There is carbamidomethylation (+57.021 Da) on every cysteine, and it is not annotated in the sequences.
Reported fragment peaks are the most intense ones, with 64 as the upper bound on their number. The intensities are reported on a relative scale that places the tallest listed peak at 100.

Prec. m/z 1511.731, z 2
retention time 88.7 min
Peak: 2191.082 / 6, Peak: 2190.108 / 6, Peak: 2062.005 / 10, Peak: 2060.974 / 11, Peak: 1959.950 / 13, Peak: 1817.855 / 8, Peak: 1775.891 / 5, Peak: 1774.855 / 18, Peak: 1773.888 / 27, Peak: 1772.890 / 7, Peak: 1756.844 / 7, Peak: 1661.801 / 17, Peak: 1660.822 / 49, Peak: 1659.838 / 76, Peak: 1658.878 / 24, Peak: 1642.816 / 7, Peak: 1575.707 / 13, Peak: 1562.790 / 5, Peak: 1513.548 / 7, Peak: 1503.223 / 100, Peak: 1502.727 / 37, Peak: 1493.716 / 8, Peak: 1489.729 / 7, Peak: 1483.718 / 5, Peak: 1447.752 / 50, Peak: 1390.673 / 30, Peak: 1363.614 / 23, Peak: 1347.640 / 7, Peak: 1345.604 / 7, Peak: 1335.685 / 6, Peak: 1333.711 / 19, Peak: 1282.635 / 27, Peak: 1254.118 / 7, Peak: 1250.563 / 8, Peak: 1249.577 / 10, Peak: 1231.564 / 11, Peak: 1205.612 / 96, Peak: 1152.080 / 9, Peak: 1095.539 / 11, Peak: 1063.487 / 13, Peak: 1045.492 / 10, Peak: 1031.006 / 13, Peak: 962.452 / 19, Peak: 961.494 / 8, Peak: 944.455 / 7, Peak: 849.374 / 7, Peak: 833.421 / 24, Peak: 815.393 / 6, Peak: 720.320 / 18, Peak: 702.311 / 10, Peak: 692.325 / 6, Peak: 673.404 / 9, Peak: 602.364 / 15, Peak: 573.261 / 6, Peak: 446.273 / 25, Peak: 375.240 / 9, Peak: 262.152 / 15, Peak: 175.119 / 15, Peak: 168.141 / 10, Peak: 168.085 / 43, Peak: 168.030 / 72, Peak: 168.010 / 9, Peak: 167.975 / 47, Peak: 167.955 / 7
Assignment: IESEGGFIETWNPN[Deamidated]NKPFQCAGVALSR, 0.98
Theoretical neutral mass: 3021.4291 Da | Explained intensity: 69% | Backbone bonds with an ion: 22 of 26 | Observed mass: 3021.447 Da | Order not shown by the fragments: I1-E2, S3-E4, P17-F18, G22-V23
Fragment matches:
ion	m/z
p-NH3(2+)	1503.223
y11	1205.612
y15	1659.838
y13	1447.752
p-H2O(2+)	1502.727
y25(2+)	1390.673
y16	1773.888
y23(2+)	1282.635
y4	446.273
y8	833.421
b12	1363.614
b9	962.452
y12	1333.711
b7	720.320
y6	602.364
y1	175.119
y2	262.152
b14	1575.707
y17	1959.950
y18(2+)	1031.006
b10	1063.487
y18	2060.974
y19(2+)	1095.539
b11-H2O	1231.564
b11	1249.577
b18	2062.005
b10-H2O	1045.492
b7-H2O	702.311
y3	375.240
y20(2+)	1152.080
y7	673.404
b16	1817.855
y9	961.494
b12-H2O	1345.604
y15-NH3	1642.816
y9-NH3	944.455
y22(2+)	1254.118
y16-NH3	1756.844
b6	573.261
a7	692.325
b8-H2O	815.393
y14	1562.790

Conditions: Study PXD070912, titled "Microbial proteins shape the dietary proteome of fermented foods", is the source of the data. The sample: material: tempeh; extract: SDS lysate, S-Trap tryptic peptides. Digestion was done with trypsin. The instrument in this experiment was Orbitrap Exploris 480; ions were fragmented by HCD.